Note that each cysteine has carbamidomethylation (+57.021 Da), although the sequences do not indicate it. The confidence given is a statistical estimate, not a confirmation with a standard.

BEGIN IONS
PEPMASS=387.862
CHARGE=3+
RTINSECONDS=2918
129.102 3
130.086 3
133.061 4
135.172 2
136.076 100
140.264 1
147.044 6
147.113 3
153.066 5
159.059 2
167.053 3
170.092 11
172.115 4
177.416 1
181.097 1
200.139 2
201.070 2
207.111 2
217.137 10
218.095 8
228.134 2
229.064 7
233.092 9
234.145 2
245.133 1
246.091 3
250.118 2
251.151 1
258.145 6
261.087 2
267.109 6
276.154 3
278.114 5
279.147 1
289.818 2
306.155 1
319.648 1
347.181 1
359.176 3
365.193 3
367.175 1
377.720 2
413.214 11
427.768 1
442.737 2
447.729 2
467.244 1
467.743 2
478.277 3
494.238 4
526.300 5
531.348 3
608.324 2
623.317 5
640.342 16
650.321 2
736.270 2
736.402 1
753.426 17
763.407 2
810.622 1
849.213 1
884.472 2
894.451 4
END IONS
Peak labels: 147.113 (y1) | 276.154 (y2) | 413.214 (y3) | 207.111 (y3^2) | 526.300 (y4) | 640.342 (y5) | 753.426 (y6) | 884.472 (y7) | 442.737 (y7^2) | 278.114 (b2) | 129.102 (y1-H2O) | 130.086 (y1-NH3) | 258.145 (y2-H2O) | 623.317 (y5-NH3) | 736.402 (y6-NH3) | 261.087 (b2-NH3) | 250.118 (a2) | 200.139 (LN-CO internal) | 217.137 (ML-CO internal) | 218.095 (NM-CO internal) | 228.134 (LN internal) | 245.133 (ML internal) | 246.091 (NM internal) | 251.151 (IH internal) | 267.109 (HE internal) | 359.176 (NML internal) | 365.193 (NIH internal) | 478.277 (LNIH internal) | 494.238 (NIHE internal) | 136.076 (Y immonium)
Interpretation: YNMLNIHEK, firm
Modified residues: none
Elemental formula: C51H80N14O15S
Theoretical neutral mass: 1160.5648 Da
Explained intensity: 72%
Backbone bonds with an ion: 7 of 8
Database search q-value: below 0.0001
Observed mass: 1160.564 Da
Order taken from the database: Y1-N2

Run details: Proteolytic enzyme: trypsin. Peptides were fragmented with HCD and the spectra were recorded on Orbitrap Exploris 480.